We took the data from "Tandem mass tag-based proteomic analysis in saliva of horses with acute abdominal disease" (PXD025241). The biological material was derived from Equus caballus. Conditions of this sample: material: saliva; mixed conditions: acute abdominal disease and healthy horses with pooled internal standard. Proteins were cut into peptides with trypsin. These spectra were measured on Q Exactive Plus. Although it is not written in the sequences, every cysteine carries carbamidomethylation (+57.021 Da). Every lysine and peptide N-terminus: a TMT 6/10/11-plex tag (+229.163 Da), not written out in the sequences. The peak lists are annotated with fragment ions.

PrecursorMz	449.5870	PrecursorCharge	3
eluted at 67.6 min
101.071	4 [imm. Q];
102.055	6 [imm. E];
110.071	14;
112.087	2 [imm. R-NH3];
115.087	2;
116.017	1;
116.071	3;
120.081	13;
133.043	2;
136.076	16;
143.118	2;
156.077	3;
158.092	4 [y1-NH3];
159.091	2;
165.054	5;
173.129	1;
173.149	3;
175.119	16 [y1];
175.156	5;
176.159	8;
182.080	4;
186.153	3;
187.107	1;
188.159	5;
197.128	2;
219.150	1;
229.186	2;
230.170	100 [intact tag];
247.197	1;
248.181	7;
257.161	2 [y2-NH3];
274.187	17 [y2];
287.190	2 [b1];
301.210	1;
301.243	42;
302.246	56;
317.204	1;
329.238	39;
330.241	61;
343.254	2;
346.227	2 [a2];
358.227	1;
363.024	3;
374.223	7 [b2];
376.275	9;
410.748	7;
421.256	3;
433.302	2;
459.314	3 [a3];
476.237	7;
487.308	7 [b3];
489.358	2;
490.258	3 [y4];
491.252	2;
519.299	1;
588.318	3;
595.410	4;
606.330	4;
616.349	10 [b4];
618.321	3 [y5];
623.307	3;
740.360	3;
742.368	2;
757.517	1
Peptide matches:
  GSLELQTDVR - 90%
Mass error: -0.9 ppm
Intensity explained: 33%
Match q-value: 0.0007
Order not shown by the fragments: T7-D8